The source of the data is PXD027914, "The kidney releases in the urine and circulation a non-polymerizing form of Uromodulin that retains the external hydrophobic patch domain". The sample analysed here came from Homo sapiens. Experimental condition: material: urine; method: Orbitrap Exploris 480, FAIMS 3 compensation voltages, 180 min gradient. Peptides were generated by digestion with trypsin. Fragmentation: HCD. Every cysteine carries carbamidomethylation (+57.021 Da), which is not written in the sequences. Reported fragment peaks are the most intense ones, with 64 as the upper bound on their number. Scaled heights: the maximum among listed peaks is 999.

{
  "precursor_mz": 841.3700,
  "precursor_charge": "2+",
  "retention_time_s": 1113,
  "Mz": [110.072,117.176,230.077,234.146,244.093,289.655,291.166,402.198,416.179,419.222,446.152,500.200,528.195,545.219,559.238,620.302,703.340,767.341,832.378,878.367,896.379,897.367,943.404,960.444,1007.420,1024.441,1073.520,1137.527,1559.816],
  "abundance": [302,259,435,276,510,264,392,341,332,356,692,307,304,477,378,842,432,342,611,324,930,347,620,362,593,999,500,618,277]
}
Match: VSDNELQEM[Oxidation]SNQGSK (99%)
PTMs: oxidation on M9; Calculated mass: 1680.7261 Da; Explained intensity: 79%; Backbone bonds with an ion: 9 of 14; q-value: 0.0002; Protein: Clusterin (CLU, P10909); Location: 26-40; Cleavage: one end was not made by the enzyme
Annotation: internal DN = 230.077, y2 = 234.146, internal NE = 244.093, y3 = 291.166, y4-NH3 = 402.198, b4 = 416.179, y4 = 419.222, internal SDNE = 446.152, b5-NH3 = 528.195, b5 = 545.219, y6 = 620.302, y7-CH4SO = 703.340, y7 = 767.341, precursor-H2O++ = 832.378, y8-H2O = 878.367, y8 = 896.379, y9-CH4SO = 960.444, y9-NH3 = 1007.420, y9 = 1024.441, y10-CH4SO = 1073.520, y10 = 1137.527